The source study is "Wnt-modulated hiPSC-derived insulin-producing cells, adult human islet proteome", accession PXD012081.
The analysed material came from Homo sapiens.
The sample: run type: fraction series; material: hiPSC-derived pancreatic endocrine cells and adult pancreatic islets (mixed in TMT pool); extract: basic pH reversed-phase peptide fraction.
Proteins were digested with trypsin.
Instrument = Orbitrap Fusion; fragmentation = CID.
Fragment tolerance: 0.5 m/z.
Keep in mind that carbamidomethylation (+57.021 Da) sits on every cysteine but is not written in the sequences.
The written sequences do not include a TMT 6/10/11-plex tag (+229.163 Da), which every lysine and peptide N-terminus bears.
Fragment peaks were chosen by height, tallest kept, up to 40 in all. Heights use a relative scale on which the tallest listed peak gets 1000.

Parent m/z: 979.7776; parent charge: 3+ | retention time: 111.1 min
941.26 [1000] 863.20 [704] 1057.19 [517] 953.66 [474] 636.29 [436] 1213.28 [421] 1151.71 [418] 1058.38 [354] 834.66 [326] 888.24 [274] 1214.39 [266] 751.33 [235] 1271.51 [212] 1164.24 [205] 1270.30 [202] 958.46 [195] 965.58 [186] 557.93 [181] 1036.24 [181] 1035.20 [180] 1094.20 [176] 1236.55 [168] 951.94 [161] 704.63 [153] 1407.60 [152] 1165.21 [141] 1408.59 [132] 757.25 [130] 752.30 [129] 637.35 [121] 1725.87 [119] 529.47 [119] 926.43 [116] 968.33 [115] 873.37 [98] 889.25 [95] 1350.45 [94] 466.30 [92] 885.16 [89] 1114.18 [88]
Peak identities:
ion	m/z
b7^2+	529.47
b8^2+	557.93
y6	636.29
y6 M+1	637.35
y12^2+	704.63
y7	751.33
y7 M+1	752.30
b4 or b12-17^2+	757.25
y14^2+	834.66
y15^2+	863.20
b5	885.16
y8	888.24
y8 M+1	889.25
y17^2+	941.26
b15^2+	951.94
y9	1035.20
b7	1057.19
b7 M+1	1058.38
b17^2+	1094.20
b8	1114.18
b18^2+	1151.71
y10	1164.24
y10 M+1	1165.21
b9	1213.28
b9 M+1	1214.39
b20^2+	1236.55
b10	1270.30
b21-17^2+ or b21-18^2+	1271.51
y11	1350.45
y12	1407.60
y12 M+1	1408.59
Peptide call: HTCEQGDGVGPYGWEFHDGLSFGR
Estimated confidence: 0.99
Runners-up: none
Mods: only the fixed ones; Calculated monoisotopic mass: 2936.3139 Da; Explained intensity: 83%; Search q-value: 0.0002; Protein: Mannosyl-oligosaccharide glucosidase (MOGS, Q13724); Measured neutral mass: 2936.311 Da